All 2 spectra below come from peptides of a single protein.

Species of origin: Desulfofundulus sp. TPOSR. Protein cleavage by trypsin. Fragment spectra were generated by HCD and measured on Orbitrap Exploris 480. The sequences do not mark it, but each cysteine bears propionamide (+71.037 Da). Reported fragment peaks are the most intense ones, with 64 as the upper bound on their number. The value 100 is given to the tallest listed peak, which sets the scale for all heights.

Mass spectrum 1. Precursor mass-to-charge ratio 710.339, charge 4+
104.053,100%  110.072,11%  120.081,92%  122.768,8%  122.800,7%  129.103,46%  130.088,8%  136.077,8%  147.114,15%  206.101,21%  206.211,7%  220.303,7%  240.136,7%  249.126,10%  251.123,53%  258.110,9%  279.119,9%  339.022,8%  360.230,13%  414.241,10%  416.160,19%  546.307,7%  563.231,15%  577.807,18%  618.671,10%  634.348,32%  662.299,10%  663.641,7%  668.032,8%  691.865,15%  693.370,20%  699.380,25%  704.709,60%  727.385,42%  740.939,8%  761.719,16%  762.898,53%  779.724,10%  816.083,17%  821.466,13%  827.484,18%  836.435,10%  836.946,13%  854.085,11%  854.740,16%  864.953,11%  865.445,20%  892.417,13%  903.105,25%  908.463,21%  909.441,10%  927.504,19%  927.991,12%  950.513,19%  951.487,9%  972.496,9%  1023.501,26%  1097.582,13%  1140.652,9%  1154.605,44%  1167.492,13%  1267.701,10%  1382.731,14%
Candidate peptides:
1. MFDYHVTESGFAADIGFEKFWNVK [99%]
Explained peaks:
104.053,100%(immonium M)  110.072,11%(immonium H)  120.081,92%(immonium F)  122.768,8%(?)  122.800,7%(?)  129.103,46%(y1-H2O)  130.088,8%(y1-NH3)  136.077,8%(immonium Y)  147.114,15%(y1)  206.101,21%(?)  206.211,7%(?)  220.303,7%(?)  240.136,7%(?)  249.126,10%(?)  251.123,53%(a2)  258.110,9%(int. AAD)  279.119,9%(b2)  339.022,8%(?)  360.230,13%(y3)  414.241,10%(?)  416.160,19%(int. DYH)  546.307,7%(y4)  563.231,15%(int. FDYH)  577.807,18%(y9^2)  618.671,10%(?)  634.348,32%(y10^2)  662.299,10%(?)  663.641,7%(?)  668.032,8%(?)  691.865,15%(y11^2)  693.370,20%(y5)  699.380,25%(?)  704.709,60%(?)  727.385,42%(y12^2)  740.939,8%(?)  761.719,16%(?)  762.898,53%(y13^2)  779.724,10%(?)  816.083,17%(?)  821.466,13%(y6)  827.484,18%(?)  836.435,10%(y14^2)  836.946,13%(?)  854.085,11%(y22^3)  854.740,16%(?)  864.953,11%(y15^2)  865.445,20%(?)  892.417,13%(?)  903.105,25%(y23^3)  908.463,21%(y16^2)  909.441,10%(?)  927.504,19%(?)  927.991,12%(?)  950.513,19%(y7)  951.487,9%(?)  972.496,9%(?)  1023.501,26%(y18^2)  1097.582,13%(y8)  1140.652,9%(?)  1154.605,44%(y9)  1167.492,13%(b10)  1267.701,10%(y10)  1382.731,14%(y11)

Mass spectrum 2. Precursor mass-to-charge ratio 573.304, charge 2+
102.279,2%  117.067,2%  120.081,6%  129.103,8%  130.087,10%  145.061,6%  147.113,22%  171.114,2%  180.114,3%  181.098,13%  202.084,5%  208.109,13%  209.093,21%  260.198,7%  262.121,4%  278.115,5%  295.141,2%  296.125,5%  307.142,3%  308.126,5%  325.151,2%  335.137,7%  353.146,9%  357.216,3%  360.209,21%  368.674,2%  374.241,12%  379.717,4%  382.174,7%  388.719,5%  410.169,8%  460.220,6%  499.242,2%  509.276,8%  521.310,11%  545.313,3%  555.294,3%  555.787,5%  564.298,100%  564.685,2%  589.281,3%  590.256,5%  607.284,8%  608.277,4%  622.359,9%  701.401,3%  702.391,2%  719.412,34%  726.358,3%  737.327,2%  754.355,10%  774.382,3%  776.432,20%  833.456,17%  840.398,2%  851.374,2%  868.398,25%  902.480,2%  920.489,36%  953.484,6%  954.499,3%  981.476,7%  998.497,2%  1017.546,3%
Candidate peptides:
1. QPSGGPTFNIK [99%]
Explained peaks:
102.279,2%(?)  117.067,2%(int. SG-CO)  120.081,6%(immonium F)  129.103,8%(y1-H2O)  130.087,10%(y1-NH3)  145.061,6%(int. SG)  147.113,22%(y1)  171.114,2%(?)  180.114,3%(?)  181.098,13%(?)  202.084,5%(int. SGG)  208.109,13%(b2-H2O)  209.093,21%(b2-NH3)  260.198,7%(y2)  262.121,4%(int. FN)  278.115,5%(?)  295.141,2%(b3-H2O)  296.125,5%(b3-NH3)  307.142,3%(?)  308.126,5%(?)  325.151,2%(?)  335.137,7%(?)  353.146,9%(b4-NH3)  357.216,3%(y3-NH3)  360.209,21%(y6^2)  368.674,2%(?)  374.241,12%(y3)  379.717,4%(y7-H2O^2)  382.174,7%(?)  388.719,5%(y7^2)  410.169,8%(b5-NH3)  460.220,6%(int. PTFN)  499.242,2%(?)  509.276,8%(y10^2)  521.310,11%(y4)  545.313,3%(?)  555.294,3%(?)  555.787,5%(?)  564.298,100%(precursor-H2O^2)  564.685,2%(?)  589.281,3%(?)  590.256,5%(?)  607.284,8%(b7-H2O)  608.277,4%(?)  622.359,9%(y5)  701.401,3%(y6-H2O)  702.391,2%(y6-NH3)  719.412,34%(y6)  726.358,3%(?)  737.327,2%(?)  754.355,10%(b8-H2O)  774.382,3%(?)  776.432,20%(y7)  833.456,17%(y8)  840.398,2%(?)  851.374,2%(?)  868.398,25%(b9-H2O)  902.480,2%(y9-H2O)  920.489,36%(y9)  953.484,6%(?)  954.499,3%(?)  981.476,7%(b10-H2O)  998.497,2%(?)  1017.546,3%(y10)

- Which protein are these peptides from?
  Formate--tetrahydrofolate ligase (fhs, A0A1M6DXT7, Desulfofundulus thermosubterraneus).

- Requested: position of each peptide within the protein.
  QPSGGPTFNIK (103-113), MFDYHVTESGFAADIGFEKFWNVK (312-335).

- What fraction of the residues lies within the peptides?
  6% of the protein: 35 of 586 residues.